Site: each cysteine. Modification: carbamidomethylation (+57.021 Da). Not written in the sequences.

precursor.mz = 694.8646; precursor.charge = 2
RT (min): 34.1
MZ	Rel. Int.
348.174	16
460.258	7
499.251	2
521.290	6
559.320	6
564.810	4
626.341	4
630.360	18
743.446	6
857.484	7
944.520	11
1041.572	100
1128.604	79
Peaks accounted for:
460.258 → y4
521.290 → y10^2
559.320 → y5
564.810 → y11^2
630.360 → y6
743.446 → y7
857.484 → y8
944.520 → y9
1041.572 → y10
1128.604 → y11
ID: M[+15.9949]ISPSNIAVDIGR
Match confidence: secure, 99%
Elemental formula: C58H101N17O20S | Calculated monoisotopic mass: 1387.7130 Da | Precursor error: +1.2 ppm | Source protein: Geranylgeranyl diphosphate reductase, chloroplastic (CHLP, Q9CA67)

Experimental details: Species: Arabidopsis thaliana. Thylakoids pelleted from leaf homogenate; plastoglobules released by sonication and floated on sucrose, lyophilized; SDS-PAGE, lanes cut into 7 or 9 slices, in-gel trypsin digestion; label-free nano-LC-MS/MS on Q Exactive. The sample: strain: Col-0; time: 2.5 weeks growth; medium: soil, 16 hour photoperiod. The proteins were cleaved with trypsin. Instrument = Q Exactive.